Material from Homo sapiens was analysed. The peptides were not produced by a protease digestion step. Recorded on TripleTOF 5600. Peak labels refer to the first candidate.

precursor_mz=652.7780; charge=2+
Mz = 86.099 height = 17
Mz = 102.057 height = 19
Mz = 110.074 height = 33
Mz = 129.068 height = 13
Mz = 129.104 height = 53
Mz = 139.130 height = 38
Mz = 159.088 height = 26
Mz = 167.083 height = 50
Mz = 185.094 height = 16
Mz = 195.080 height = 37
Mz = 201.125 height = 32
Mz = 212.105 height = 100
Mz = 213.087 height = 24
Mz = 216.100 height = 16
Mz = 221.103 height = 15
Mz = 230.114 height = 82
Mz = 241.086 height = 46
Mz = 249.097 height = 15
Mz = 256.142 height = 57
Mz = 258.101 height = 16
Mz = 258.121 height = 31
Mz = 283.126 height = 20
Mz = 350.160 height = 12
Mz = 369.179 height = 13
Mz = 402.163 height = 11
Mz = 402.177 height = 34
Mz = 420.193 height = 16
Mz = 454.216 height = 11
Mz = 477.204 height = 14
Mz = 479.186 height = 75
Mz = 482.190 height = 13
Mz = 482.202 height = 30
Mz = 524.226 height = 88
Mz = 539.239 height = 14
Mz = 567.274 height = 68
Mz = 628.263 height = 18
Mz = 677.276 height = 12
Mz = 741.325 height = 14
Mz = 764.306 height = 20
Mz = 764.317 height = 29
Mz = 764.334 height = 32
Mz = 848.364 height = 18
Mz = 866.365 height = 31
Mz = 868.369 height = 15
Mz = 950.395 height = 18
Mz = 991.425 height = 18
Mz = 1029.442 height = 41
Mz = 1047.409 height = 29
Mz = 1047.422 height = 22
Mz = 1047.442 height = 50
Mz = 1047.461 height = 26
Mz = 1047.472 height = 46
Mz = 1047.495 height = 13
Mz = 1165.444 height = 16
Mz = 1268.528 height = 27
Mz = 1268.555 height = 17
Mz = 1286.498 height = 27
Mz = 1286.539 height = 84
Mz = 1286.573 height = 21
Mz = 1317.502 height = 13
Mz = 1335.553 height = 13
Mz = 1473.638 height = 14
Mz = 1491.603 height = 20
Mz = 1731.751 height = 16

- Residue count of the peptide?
  The peptide is 10 residues long.

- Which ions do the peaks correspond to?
  283.126 y2
420.193 y3
677.276 y5
764.317 y6
950.395 y7
1047.461 y8
524.226 y8^2+
628.263 b5
402.177 y3-18
1029.442 y8-18
241.086 b2-17
230.114 a2
110.074 Imm-H
159.088 Imm-W

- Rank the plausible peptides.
  QEPWSQEHTY (very high)

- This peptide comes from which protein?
  MPN domain-containing protein (MPND, Q8N594), residues 429 to 438.